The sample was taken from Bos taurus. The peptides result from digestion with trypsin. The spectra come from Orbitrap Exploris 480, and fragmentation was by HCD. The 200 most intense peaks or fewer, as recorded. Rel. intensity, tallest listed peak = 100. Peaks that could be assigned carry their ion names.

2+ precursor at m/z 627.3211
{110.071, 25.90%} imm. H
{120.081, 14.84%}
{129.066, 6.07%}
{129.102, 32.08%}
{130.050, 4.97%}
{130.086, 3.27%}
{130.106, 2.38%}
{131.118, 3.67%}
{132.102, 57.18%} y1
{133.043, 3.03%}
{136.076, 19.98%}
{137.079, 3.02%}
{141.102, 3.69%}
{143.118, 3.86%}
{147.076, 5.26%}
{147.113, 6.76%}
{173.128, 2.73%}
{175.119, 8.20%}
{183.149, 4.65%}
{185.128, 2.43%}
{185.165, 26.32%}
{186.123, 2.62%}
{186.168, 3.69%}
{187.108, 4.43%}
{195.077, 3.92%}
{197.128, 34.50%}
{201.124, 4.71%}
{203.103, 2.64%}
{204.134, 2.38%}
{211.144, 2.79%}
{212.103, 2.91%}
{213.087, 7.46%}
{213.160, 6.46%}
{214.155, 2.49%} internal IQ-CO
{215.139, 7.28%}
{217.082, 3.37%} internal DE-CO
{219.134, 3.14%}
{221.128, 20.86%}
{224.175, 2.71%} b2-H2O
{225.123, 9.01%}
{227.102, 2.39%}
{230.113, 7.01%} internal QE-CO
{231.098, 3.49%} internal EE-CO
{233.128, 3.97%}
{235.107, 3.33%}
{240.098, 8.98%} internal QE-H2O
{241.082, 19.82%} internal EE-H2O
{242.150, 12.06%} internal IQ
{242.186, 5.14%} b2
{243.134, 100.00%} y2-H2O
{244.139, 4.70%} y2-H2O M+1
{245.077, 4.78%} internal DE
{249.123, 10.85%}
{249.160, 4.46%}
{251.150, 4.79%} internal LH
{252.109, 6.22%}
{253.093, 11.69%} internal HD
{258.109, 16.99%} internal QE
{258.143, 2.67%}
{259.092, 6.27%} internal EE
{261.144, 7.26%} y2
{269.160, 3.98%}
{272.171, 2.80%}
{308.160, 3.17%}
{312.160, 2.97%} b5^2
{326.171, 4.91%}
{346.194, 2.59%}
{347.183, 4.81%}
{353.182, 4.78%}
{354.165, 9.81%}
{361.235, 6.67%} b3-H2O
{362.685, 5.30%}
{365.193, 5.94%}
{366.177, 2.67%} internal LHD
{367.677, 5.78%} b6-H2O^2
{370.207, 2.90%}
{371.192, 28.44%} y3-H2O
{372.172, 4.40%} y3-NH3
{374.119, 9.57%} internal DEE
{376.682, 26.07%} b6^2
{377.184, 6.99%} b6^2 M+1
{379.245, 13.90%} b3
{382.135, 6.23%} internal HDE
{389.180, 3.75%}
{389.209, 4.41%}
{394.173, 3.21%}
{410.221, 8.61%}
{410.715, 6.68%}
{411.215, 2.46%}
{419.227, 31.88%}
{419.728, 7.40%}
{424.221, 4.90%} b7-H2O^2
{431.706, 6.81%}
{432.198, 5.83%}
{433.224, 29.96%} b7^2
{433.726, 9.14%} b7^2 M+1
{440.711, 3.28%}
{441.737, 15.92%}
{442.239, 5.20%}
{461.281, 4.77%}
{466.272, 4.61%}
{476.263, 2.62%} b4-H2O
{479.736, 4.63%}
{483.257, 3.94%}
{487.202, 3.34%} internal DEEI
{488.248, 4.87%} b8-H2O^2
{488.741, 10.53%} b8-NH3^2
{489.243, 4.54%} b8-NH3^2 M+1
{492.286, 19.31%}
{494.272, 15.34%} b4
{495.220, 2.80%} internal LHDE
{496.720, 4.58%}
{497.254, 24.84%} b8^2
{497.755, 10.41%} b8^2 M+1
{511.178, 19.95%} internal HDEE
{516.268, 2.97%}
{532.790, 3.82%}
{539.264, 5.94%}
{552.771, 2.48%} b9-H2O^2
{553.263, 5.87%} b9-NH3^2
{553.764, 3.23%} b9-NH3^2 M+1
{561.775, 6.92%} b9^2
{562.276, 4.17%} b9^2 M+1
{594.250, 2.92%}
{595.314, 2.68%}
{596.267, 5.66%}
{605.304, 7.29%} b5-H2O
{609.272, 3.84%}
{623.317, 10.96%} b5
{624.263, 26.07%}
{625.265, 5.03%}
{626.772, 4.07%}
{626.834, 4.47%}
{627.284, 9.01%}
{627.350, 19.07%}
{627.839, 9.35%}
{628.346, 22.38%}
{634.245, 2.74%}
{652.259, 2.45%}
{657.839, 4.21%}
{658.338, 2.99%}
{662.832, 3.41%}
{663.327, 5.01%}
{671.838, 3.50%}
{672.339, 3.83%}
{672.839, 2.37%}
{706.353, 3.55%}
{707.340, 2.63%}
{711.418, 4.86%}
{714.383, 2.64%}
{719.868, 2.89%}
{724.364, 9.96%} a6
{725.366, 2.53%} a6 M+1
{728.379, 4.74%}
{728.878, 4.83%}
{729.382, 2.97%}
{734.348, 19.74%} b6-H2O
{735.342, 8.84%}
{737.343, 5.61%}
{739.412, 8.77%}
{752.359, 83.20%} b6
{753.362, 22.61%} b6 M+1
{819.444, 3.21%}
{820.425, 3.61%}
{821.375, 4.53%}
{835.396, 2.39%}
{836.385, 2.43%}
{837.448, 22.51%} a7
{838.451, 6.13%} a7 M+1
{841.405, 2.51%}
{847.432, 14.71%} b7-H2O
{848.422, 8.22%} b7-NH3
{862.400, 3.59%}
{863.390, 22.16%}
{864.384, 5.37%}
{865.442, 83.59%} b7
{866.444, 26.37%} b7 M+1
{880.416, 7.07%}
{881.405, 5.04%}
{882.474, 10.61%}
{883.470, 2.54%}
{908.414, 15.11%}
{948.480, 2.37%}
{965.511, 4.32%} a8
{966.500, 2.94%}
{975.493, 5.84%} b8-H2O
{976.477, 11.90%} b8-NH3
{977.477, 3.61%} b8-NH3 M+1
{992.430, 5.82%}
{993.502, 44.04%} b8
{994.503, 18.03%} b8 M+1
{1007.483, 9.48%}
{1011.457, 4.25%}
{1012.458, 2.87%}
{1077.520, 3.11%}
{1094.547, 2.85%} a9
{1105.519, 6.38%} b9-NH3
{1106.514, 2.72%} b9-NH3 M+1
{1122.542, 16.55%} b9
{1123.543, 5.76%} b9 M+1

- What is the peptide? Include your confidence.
  * KLHDEEIQEL [confident]

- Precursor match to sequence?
  The theoretical m/z is 627.3222, which gives an error of -1.8 ppm.

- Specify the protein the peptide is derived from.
  Vimentin (VIM, P48616), residues 236 to 245.

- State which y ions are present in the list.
  y1 and y2.

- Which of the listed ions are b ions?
  b2, b3, b4, b5, b6, b7, b8 and b9.